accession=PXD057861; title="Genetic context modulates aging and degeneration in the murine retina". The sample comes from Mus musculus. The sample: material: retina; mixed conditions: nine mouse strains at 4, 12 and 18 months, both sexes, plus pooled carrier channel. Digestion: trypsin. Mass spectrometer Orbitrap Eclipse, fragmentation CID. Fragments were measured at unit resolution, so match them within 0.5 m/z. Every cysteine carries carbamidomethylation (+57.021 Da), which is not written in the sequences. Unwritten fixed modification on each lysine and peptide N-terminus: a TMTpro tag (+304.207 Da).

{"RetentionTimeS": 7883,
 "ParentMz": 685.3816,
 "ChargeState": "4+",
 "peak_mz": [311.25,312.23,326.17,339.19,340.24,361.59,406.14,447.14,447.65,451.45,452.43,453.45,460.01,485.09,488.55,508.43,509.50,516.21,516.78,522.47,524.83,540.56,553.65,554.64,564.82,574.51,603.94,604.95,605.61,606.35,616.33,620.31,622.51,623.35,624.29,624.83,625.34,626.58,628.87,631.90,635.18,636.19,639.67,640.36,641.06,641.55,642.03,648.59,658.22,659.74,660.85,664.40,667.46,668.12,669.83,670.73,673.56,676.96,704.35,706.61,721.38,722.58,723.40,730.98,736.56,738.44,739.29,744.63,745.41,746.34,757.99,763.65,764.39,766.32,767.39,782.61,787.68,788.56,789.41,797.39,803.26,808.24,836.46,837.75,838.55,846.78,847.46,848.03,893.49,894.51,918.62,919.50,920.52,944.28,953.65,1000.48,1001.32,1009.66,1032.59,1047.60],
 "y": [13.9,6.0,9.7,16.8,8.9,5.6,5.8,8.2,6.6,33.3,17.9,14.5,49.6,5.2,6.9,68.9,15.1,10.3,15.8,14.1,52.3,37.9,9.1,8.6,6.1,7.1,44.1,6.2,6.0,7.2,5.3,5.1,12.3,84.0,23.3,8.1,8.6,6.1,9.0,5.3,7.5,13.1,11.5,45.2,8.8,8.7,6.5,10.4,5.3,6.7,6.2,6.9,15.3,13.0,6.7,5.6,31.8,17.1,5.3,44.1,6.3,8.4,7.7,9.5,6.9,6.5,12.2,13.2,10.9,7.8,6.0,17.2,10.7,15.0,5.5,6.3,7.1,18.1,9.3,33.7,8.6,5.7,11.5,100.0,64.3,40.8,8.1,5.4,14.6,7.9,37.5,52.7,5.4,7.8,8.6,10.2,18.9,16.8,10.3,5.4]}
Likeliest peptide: TPFSVGWQAVNTVPDLVDGK
How sure: confident, 99%
Elemental formula: C113[13C]14H198N26[15N]4O36
Calculated mass: 2737.4936 Da
Backbone bonds with an ion: 9 of 19
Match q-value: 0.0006
Source protein: Contactin-4 (Cntn4, Q69Z26)
Residues: 636-655
Protein's organism: Mus musculus
Neutral mass: 2737.497 Da
Order not shown by the fragments: T1-V5, W7-A9, V10-T12, P14-L16
Peak labels:
  451.45 y1
  508.43 y2
  509.50 y2 iso1
  622.51 a3
  623.35 y3
  624.29 y3 iso1
  722.58 y4
  730.98 y11 2+
  797.39 b12 2+
  836.46 b5
  837.75 b13-H2O 2+
  846.78 b13 2+
  893.49 b6
  894.51 b6 iso1
  1047.60 y7